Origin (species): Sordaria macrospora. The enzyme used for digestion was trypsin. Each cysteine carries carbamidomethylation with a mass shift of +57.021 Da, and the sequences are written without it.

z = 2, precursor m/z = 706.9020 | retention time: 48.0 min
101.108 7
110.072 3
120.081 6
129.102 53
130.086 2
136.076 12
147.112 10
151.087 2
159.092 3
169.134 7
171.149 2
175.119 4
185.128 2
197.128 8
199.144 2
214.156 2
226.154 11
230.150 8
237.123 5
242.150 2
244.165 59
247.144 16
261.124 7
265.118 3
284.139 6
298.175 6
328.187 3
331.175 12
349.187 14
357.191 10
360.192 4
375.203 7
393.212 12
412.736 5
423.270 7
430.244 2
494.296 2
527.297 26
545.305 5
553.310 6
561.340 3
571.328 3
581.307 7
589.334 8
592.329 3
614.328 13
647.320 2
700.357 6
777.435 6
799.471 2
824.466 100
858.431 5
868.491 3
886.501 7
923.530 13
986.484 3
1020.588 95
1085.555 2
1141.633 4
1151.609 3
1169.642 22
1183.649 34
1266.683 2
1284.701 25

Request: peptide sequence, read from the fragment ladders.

The neutral mass of the precursor (m/z 706.9020, 2+) is 1411.789 Da.

Stepping through the y ions from the C-terminus, beginning from water plus a proton (19.018):
y1 147.112: +128.094 = K
y2 244.165: +97.053 = P
y3 430.244: +186.079 = W
y4 527.297: +97.053 = P
y5 614.328: +87.031 = S
y7 824.466: +210.138 = maybe L/I + P; order not shown
y8 923.530: +99.064 = V
y9 1020.588: +97.058 = P
y10 1183.649: +163.061 = Y
y11 1284.701: +101.052 = T
Subtracting the last y ion from MH+: 128.10 = K

b series, N-terminal residue first, counted from a proton (1.007):
b2 230.150: +229.143 = maybe K + T; order not shown
b3 393.212: +163.062 = Y
b5 589.334: +196.122 = maybe P + V; order not shown
b7 799.471: +210.137 = maybe L/I + P; order not shown
b8 886.501: +87.030 = S
b10 1169.642: +283.141 = maybe P + W; order not shown
b11 1266.683: +97.041 = P
Going from the last b ion to the whole peptide (MH+ minus water): 128.10 = K

That gives KTYPV[210.137 Da]SPWPK; these steps do not settle the rest.

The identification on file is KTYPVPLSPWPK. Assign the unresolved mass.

- PL: calculated 210.137, observed 210.137
Peptide mass: 1411.786 Da (calculated).

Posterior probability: 0.99
Peak annotations: 824.466 y7, 1020.588 y9, 244.165 y2, 129.102 y1-H2O, 1183.649 y10, 527.297 y4, 1284.701 y11, 1169.642 b10, 614.328 y5, 923.530 y8, 136.076 imm Y, 393.212 b3, 226.154 y2-H2O, 147.112 y1, 197.128 int. PV, 589.334 b5, 230.150 b2, 886.501 b8, 169.134 int. PV-CO, 261.124 int. YP, 581.307 int. PLSPW, 101.108 a1, 375.203 b3-H2O, 298.175 int. PLS, 284.139 int. PW, 237.123 int. TY-CO, 412.736 y7²⁺, 360.192 int. YPV, 1141.633 a10, 265.118 int. TY, 868.491 b8-H2O, 159.092 imm W, 571.328 b5-H2O, 561.340 a5, 592.329 y10²⁺, 799.471 b7, 130.086 y1-NH3, 1266.683 b11, 494.296 int. PVPLS, 430.244 y3